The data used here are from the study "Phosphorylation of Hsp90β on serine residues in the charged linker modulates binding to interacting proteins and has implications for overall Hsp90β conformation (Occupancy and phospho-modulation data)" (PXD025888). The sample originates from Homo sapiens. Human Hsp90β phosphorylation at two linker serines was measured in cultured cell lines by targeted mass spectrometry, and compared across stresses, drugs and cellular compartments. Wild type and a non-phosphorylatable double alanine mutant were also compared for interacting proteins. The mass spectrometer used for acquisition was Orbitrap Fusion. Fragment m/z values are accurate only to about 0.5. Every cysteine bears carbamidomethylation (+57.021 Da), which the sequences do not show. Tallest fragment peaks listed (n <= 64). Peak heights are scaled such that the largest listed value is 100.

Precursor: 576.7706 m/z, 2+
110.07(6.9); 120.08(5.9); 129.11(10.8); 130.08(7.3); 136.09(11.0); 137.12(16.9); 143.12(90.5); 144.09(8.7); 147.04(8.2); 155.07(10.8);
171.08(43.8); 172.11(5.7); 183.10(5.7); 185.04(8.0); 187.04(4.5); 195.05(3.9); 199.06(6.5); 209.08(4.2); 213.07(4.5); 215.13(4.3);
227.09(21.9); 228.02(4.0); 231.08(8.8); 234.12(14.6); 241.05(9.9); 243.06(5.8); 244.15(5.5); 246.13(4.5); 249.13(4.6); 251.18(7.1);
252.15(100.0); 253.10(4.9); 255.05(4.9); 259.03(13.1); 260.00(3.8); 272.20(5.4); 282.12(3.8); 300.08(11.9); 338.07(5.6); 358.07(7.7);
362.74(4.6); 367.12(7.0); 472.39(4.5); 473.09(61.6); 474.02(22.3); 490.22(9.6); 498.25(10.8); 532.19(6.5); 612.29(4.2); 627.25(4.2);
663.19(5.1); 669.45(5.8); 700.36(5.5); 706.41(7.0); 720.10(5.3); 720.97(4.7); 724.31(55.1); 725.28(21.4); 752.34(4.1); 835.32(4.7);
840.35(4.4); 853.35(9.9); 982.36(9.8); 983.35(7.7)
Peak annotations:
- 155.07: y1 +K[+8.0142]
- 252.15: y2 +P
- 367.12: y3 +D
- 498.25: y4 +M
- 724.31: y6 +PE
- 362.74: y6++
- 853.35: y7 +E
- 982.36: y8 +E
- 171.08: b2 +GL
- 300.08: b3 +E
- 137.12: y1-H2O
- 234.12: y2-H2O
- 835.32: y7-H2O
- 282.12: b3-H2O
- 143.12: a2
- 272.20: a3
- 725.28: y6 isotope
- 983.35: y8 isotope
Proposed peptides: {"GLEEPEMDPK[+8.0142]": "99%"}
Bond coverage: 7 of 9; Protein: Heterogeneous nuclear ribonucleoprotein U-like protein 2 (HNRNPUL2, Q1KMD3); Position in protein: 497-506; Species: Homo sapiens